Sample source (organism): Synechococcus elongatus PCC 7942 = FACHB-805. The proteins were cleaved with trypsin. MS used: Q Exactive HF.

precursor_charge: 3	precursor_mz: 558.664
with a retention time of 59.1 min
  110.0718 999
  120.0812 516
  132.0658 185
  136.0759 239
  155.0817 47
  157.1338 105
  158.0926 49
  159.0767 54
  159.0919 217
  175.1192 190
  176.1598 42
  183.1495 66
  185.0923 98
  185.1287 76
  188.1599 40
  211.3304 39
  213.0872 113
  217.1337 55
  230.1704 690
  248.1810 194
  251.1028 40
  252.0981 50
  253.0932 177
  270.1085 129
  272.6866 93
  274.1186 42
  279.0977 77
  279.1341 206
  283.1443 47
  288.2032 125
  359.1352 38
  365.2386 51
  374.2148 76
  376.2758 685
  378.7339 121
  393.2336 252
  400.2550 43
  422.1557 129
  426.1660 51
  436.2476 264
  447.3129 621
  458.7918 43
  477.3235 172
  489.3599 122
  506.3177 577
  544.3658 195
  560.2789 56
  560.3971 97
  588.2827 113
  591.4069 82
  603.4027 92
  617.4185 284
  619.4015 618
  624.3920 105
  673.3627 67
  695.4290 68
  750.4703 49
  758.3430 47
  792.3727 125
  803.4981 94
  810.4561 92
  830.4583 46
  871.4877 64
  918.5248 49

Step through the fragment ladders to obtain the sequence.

In neutral form, the 3+ precursor at m/z 558.664 has a mass of 1672.970 Da.

Starting from water plus a proton (19.018), the y series reads from the C-terminus:
y1 376.2758: +357.2580 = K(+229.16)
y2 447.3129: +71.0371 = A
y3 560.3971: +113.0842 = L/I
y4 617.4185: +57.0214 = G
y5 803.4981: +186.0796 = W
y6 918.5248: +115.0267 = D
Delta mass, final y ion to intact peptide (MH+): 755.45 = an unresolved gap

b ladder, read from the N-terminal end, beginning with a proton (1.007):
b1 393.2336: +392.2263 = Y with the terminal +229.16
b2 506.3177: +113.0841 = L/I
b3 619.4015: +113.0838 = L/I
b5 871.4877: +252.0862 = perhaps D + H (order unknown)

Given the precursor mass, the b ion at 619.4015 and the y ion at 918.5248 break bonds that are 137.06 apart: H

This spectrum was matched to (tmt)-YLIHDWGIAK(tmt), which has a computed mass of 1672.971 Da. These steps cannot tell L from I.

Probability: 0.99
Assigned peaks:
110.0718,imm H
136.0759,imm Y
157.1338,internal IA-CO
159.0919,imm W
185.1287,internal IA
230.1704,intact tag
253.0932,internal HD
359.1352,internal DWG
365.2386,a1
376.2758,y1
378.7339,b4++
393.2336,b1
436.2476,b5++
447.3129,y2
506.3177,b2
560.3971,y3
591.4069,a3
617.4185,y4
619.4015,b3
803.4981,y5
871.4877,b5
918.5248,y6